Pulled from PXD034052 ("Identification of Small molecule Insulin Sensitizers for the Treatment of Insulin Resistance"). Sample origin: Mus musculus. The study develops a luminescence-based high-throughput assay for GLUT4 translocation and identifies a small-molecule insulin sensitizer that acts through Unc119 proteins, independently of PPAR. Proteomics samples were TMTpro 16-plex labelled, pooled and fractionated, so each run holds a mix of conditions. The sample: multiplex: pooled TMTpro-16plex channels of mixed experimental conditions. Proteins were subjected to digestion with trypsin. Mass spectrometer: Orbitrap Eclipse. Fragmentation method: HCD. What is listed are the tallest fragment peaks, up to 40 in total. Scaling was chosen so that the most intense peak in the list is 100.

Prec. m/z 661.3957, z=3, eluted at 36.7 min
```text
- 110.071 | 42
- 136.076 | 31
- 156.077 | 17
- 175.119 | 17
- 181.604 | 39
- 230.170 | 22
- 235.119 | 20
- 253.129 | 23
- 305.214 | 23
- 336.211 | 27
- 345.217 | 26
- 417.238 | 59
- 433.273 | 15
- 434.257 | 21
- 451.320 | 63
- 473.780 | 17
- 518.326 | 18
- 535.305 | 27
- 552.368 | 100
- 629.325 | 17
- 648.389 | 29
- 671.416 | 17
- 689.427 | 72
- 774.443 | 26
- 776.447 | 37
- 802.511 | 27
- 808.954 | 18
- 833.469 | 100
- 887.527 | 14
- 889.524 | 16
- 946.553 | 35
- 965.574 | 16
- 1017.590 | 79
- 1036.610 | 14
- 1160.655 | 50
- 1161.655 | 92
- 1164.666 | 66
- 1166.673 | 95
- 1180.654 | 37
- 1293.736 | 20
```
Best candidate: (+304.21)-ETLQGLAYLHTK(+304.21) [90%]
Calculated mass: 1981.1494 Da
Intensity explained: 57%
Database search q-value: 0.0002
Source protein: Mitogen-activated protein kinase kinase kinase kinase 5 (Map4k5, Q8BPM2)
Location: 123-134
Taxon: Mus musculus
Precursor neutral mass: 1981.165 Da
Stretches of unproven order: none
Fragment ions: Imm-H = 110.071; Imm-Y = 136.076; intact tag = 305.214; y(3)-18(2+) = 336.211; y(3)(2+) = 345.217; b(1) = 434.257; y(1) = 451.320; b(2) = 535.305; y(2) = 552.368; b(3) = 648.389; y(3)-18 = 671.416; y(3) = 689.427; b(4) = 776.447; y(4) = 802.511; b(5) = 833.469; b(6) = 946.553; y(5) = 965.574; b(7) = 1017.590; y(6) = 1036.610; b(8) = 1180.654; b(9) = 1293.736